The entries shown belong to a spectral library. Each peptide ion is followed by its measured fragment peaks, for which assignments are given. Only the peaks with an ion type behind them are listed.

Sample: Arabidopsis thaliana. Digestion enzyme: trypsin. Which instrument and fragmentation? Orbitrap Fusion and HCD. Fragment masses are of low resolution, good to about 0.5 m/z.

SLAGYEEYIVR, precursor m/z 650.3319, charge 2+
201.15 <43%> b_2
244.17 <8%> a_3
272.21 <11%> b_3
274.30 <8%> y_2
329.24 <4%> b_4
387.37 <8%> y_3
550.48 <19%> y_4
551.35 <9%> y_4 iso1
641.44 <10%> p-H2O^2
679.55 <31%> y_5
680.53 <13%> y_5 iso1
790.52 <6%> y_6-H2O
808.60 <56%> y_6
809.71 <27%> y_6 iso1
971.64 <23%> y_7
972.66 <11%> y_7 iso1
1028.68 <88%> y_8
1029.69 <37%> y_8 iso1
1099.77 <100%> y_9
1100.75 <43%> y_9 iso1
Certainty: confident

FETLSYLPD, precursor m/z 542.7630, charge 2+
213.09 <4%> y_2-H2O
231.17 <100%> y_2
249.16 <7%> a_2
277.15 <10%> b_2
326.21 <3%> y_3-H2O
344.27 <6%> y_3
360.30 <7%> b_3-H2O
378.22 <6%> b_3
491.35 <2%> b_4
560.35 <4%> b_5-H2O
576.38 <4%> y_5-H2O
578.28 <3%> b_5
594.36 <4%> y_5
723.47 <4%> b_6-H2O
724.47 <2%> b_6-H2O iso1
Certainty: confident

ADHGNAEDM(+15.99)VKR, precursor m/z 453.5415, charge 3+
303.32 <86%> y_2
306.19 <27%> b_3-H2O
324.27 <48%> b_3
381.10 <45%> b_4
391.73 <100%> y_10^3
402.28 <69%> y_3
447.77 <38%> p-H2O^3
495.15 <66%> b_5
518.23 <52%> y_9^2
549.26 <30%> y_4
566.37 <53%> b_6
664.39 <45%> y_5
810.52 <34%> b_8
Certainty: confident

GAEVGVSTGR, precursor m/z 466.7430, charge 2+
215.14 <3%> y_2-NH3
232.14 <3%> y_2
258.14 <27%> b_3
315.20 <3%> y_3-H2O
333.24 <5%> y_3
339.23 <5%> b_4-H2O
357.29 <3%> b_4
420.29 <27%> y_4
421.34 <5%> y_4 iso1
519.43 <14%> y_5
520.38 <5%> y_5 iso1
559.42 <3%> y_6-NH3
576.50 <100%> y_6
577.59 <35%> y_6 iso1
675.57 <37%> y_7
676.60 <14%> y_7 iso1
786.62 <4%> y_8-H2O
804.55 <9%> y_8
805.69 <3%> y_8 iso1
Certainty: confident

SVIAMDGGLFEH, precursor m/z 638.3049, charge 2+
285.15 <28%> y_2
300.23 <76%> b_3
371.26 <44%> b_4
432.22 <44%> y_3
453.32 <16%> y_8^2
545.27 <19%> y_4 or y_10^2
602.45 <18%> y_5
629.22 <19%> p-H2O^2
659.41 <88%> y_6
660.22 <28%> y_6 iso1
674.45 <16%> b_7
774.50 <74%> y_7
775.44 <45%> y_7 iso1
905.50 <88%> y_8
906.63 <47%> y_8 iso1
976.59 <100%> y_9
977.58 <63%> y_9 iso1
1089.64 <50%> y_10
1090.63 <27%> y_10 iso1
Certainty: confident